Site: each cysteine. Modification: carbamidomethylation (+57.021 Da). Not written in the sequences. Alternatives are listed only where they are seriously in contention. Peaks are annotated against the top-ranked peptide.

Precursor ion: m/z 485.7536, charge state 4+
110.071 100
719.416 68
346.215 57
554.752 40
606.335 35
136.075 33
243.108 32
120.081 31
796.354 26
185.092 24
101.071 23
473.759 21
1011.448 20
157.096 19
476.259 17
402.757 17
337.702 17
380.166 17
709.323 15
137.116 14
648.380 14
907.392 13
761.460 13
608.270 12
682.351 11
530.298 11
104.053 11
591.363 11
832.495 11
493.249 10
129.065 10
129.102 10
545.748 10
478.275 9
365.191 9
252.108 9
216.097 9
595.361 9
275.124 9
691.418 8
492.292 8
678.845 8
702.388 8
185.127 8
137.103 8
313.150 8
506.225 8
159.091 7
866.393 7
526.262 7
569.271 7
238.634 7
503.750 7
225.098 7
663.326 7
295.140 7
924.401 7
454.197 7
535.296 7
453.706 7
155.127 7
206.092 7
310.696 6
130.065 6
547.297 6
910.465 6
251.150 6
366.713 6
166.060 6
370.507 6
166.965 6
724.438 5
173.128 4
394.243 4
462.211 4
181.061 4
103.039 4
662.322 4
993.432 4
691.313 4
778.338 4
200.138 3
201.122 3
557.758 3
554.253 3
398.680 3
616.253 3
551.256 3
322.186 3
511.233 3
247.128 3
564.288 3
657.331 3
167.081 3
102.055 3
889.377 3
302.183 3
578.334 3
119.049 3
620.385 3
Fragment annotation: y_2 +HS = 243.108; y_3 +H = 380.166; y_4 +L = 493.249; y_4 2+ = 247.128; y_5 +D = 608.270; y_6 +T = 709.323; y_7 +S = 796.354; y_7 2+ = 398.680; y_9 +SQ = 1011.448; y_9 2+ = 506.225; y_10 2+ +P = 554.752; b_2 +AG = 129.065; b_5 +LLH = 492.292; b_6 +N = 606.335; b_7 +I = 719.416; b_8 +L = 832.495; y_2-H2O = 225.098; y_6-H2O = 691.313; y_7-H2O = 778.338; y_8-NH3 = 907.392; y_8-H2O 2+ = 453.706; y_8-NH3 2+ = 454.197; y_9-H2O = 993.432; y_10-H2O 2+ = 545.748; b_7-NH3 = 702.388; a_2 = 101.071; a_6 = 578.334; a_7 = 691.418; int. PS-CO = 157.096; int. PS-H2O = 167.081; int. PS = 185.092; int. SQ = 216.097; int. LH = 251.150; int. HN = 252.108; int. HH = 275.124; int. PSQ-H2O = 295.140; int. PSQ = 313.150; int. LHN = 365.191; int. LLHN = 478.275; int. PSQSTD = 616.253; H immonium = 110.071
Candidate sequences:
1. AGLLHNILPSQSTDLHHS (0.99)
Mods: none
Formula: C84H134N26O27
Bond coverage: 12 of 17
Observed mass: 1938.985 Da

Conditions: The specimen is from Homo sapiens. Recorded for this sample: material: cultured cells; method: SILAC triplex (light, medium, heavy), Q Exactive HCD DDA; mixed cell types: embryonic stem cells, embryonic stem cell-derived MSC, bone marrow-derived MSC; extract: chromatin-bound protein fraction; fraction: 8. Fragmentation by HCD.